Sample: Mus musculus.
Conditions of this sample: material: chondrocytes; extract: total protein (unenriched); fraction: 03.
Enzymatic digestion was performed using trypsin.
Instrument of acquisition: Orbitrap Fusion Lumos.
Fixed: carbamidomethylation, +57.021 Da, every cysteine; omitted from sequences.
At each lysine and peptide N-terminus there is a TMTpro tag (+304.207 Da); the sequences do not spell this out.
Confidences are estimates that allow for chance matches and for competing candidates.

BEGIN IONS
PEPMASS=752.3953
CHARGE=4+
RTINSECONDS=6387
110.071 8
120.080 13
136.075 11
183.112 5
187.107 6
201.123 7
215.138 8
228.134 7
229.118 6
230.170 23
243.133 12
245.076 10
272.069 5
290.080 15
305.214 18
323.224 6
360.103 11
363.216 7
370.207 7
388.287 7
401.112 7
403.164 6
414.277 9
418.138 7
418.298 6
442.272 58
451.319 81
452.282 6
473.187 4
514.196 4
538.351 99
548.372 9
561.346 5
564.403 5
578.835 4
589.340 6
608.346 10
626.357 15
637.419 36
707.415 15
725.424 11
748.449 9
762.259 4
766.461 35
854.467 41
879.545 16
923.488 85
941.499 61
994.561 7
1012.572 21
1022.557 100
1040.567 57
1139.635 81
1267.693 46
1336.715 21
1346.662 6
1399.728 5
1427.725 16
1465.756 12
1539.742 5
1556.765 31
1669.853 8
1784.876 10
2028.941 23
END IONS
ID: HPSVESVVQCEIDEDVIEVSK 99%
Formula: C117[13C]14H214N28[15N]4O45S
Explained intensity: 86%
Source protein: Spermidine synthase (Srm, Q64674)
Location: 114-134
Assignments:
Imm-H: 110.071
internal SV: 187.107
internal VE-28: 201.123
internal EI-28: 215.138
internal VQ: 228.134
internal VE: 229.118
internal EI: 243.133
internal DE: 245.076
internal CE-18: 272.069
internal CE: 290.080
whole tag: 305.214
internal DED: 360.103
b4^2+: 363.216
internal CEI: 403.164
a1: 414.277
internal QCE: 418.138
b1: 442.272
y1: 451.319
internal IDED: 473.187
y2: 538.351
b3-18: 608.346
b3: 626.357
y3: 637.419
b4-18: 707.415
b4: 725.424
y4-18: 748.449
y4: 766.461
b5: 854.467
y5: 879.545
b6-18: 923.488
b6: 941.499
a7: 1012.572
b7-18: 1022.557
b7: 1040.567
b8: 1139.635
b9: 1267.693
a10: 1399.728
b10: 1427.725
b11-17: 1539.742
b11: 1556.765
b12: 1669.853
b13: 1784.876
b15: 2028.941